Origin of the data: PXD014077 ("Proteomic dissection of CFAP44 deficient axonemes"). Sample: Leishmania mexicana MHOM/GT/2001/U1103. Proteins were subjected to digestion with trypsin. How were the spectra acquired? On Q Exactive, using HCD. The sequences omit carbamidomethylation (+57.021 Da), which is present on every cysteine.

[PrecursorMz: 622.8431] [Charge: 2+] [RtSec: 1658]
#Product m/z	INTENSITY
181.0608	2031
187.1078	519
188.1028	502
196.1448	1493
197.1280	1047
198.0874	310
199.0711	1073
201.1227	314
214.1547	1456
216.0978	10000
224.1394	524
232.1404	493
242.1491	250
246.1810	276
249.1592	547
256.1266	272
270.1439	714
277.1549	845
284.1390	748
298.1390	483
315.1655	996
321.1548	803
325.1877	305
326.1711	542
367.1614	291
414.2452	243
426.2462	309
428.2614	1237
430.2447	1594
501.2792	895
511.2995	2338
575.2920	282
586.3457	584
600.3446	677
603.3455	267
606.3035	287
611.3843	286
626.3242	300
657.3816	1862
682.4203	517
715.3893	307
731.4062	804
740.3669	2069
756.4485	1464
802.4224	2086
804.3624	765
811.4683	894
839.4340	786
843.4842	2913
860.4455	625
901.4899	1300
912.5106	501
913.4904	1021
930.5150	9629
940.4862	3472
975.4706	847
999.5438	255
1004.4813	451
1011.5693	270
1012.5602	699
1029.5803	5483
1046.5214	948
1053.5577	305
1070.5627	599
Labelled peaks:
430.2447: y3+
586.3457: y4+
657.3816: y5+
756.4485: y6+
843.4842: y7+
930.5150: y8+
1029.5803: y9+
216.0978: b2+
315.1655: b3+
912.5106: y8-H2O+
913.4904: y8-NH3+
1011.5693: y9-H2O+
1012.5602: y9-NH3+
198.0874: b2-H2O+
199.0711: b2-NH3+
298.1390: b3-NH3+
188.1028: a2+
187.1078: VS internal
284.1390: PW internal
414.2452: SVAR internal
Hits:
1. SQVSSVARPWK (confidence 0.99)
Calculated monoisotopic mass: 1243.6673 Da | Precursor mass error: +3.5 ppm | Protein match: Dynein heavy chain (LMXM_13_1650, E9API9) | Position in protein: 402-412 | Measured neutral mass: 1243.672 Da